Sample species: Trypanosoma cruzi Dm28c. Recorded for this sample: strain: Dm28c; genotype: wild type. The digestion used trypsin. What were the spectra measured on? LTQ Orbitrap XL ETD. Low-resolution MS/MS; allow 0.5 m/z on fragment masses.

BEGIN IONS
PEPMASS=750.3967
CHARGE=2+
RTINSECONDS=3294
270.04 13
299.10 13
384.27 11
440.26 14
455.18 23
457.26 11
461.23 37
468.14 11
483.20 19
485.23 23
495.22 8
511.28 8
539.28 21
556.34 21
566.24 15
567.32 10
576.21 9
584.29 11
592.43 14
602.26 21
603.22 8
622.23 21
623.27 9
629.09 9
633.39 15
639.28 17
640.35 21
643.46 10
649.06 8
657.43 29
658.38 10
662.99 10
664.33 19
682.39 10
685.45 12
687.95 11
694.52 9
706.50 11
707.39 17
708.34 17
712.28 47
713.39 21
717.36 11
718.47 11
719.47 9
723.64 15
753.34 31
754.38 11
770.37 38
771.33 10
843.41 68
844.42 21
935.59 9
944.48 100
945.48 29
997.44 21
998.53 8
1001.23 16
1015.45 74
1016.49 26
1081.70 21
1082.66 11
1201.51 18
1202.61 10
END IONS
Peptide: ANLWATLPGDGGVTK, 0.99
Modified residues: none
Formula: C67H106N18O21
Precursor error: +0.6 ppm
Bond coverage: 8 of 14
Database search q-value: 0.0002
Taxon: Trypanosoma cruzi
Precursor neutral mass: 1498.779 Da
Marked peaks: {"y5": 461.23, "y6": 576.21, "y7": 633.39, "y9": 843.41, "y10": 944.48, "y11": 1015.45, "y12": 1201.51, "b3": 299.10, "b4": 485.23, "b5": 556.34, "b6": 657.43, "b7": 770.37, "b4-NH3": 468.14, "b5-NH3": 539.28, "b6-H2O": 639.28, "b6-NH3": 640.35, "b7-NH3": 753.34, "a4": 457.26, "b6 isotope": 658.38, "b7-NH3 isotope": 754.38, "b7 isotope": 771.33, "y9 isotope": 844.42, "y10 isotope": 945.48, "y11 isotope": 1016.49, "y12 isotope": 1202.61}